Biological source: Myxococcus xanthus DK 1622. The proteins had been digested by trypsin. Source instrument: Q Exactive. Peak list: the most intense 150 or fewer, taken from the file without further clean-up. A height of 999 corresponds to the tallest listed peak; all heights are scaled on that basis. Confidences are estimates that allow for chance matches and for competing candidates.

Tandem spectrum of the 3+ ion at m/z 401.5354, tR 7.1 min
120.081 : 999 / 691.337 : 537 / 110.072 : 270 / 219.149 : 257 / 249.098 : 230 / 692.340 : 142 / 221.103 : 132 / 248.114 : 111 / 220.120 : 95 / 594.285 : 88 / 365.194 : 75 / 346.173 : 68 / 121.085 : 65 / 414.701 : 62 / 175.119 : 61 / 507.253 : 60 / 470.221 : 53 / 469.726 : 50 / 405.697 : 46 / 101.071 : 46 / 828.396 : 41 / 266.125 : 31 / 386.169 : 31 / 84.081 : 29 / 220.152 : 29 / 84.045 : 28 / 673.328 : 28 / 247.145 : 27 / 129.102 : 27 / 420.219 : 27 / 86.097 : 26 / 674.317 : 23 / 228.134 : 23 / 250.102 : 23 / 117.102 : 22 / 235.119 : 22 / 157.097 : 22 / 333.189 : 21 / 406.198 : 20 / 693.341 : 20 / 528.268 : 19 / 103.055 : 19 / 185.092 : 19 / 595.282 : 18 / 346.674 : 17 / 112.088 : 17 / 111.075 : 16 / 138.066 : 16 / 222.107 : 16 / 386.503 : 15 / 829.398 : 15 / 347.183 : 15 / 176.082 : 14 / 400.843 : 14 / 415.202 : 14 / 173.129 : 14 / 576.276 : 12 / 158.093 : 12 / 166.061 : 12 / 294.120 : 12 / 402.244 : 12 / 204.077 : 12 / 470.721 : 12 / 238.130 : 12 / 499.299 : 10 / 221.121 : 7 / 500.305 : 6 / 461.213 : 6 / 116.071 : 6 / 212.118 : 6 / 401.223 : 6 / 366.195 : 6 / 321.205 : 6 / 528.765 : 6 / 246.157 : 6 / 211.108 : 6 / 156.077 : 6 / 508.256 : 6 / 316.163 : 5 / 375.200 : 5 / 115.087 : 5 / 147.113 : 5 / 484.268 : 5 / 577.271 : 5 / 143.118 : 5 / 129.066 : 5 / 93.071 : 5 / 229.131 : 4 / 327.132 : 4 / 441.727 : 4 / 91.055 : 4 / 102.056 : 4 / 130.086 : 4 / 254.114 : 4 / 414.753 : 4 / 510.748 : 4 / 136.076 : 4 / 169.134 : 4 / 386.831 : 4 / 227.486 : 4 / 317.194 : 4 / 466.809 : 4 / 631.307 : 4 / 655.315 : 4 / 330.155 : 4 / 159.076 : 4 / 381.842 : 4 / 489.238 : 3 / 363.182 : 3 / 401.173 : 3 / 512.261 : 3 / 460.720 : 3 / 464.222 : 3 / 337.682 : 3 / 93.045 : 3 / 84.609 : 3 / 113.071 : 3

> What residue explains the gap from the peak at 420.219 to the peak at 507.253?
Gap 87.034: serine (S), residue mass 87.032.

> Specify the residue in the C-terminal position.
It is arginine (R).

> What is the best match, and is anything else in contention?
- FVQHPSSSSAR | 99%

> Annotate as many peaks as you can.
120.081 is immonium F, 691.337 is y7, 110.072 is immonium H, 219.149 is a2, 692.340 is y7 13C, 594.285 is y6, 365.194 is internal VQH, 346.173 is y7²⁺, 121.085 is immonium F 13C, 414.701 is y8²⁺, 175.119 is y1, 507.253 is y5, 470.221 is b9-H2O²⁺, 469.726 is y9-H2O²⁺, 405.697 is y8-H2O²⁺, 101.071 is immonium Q, 828.396 is y8, 266.125 is internal QH, 220.152 is a2 13C, 84.045 is immonium Q-NH3, 673.328 is y7-H2O, 247.145 is b2, 420.219 is y4, 674.317 is y7-NH3, 228.134 is internal VQ, 235.119 is internal HP, 157.097 is internal PS-CO, 333.189 is y3, 406.198 is y8-H2O²⁺ 13C, 693.341 is y7 13C2, 528.268 is y10²⁺, 185.092 is internal PS, 346.674 is y7²⁺ 13C, 112.088 is immonium R-NH3, 111.075 is immonium H 13C, 829.398 is y8 13C, 415.202 is y8²⁺ 13C, 576.276 is y6-H2O, 158.093 is y1-NH3, 470.721 is b9-H2O²⁺ 13C, 238.130 is internal QH-CO, 366.195 is internal VQH 13C, 528.765 is y10²⁺ 13C, 246.157 is y2, 508.256 is y5 13C, 316.163 is y3-NH3, 375.200 is b3, 484.268 is a4, 229.131 is b2-H2O, 159.076 is internal SA, 489.238 is y5-H2O, 512.261 is b4

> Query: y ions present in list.
y1, y2, y3, y4, y5, y6, y7, y8 and y10.

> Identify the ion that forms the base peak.
That peak, m/z 120.081, is immonium F: the immonium ion of phenylalanine.

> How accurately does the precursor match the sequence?
The expected m/z is 401.5353, making the error +0.3 ppm.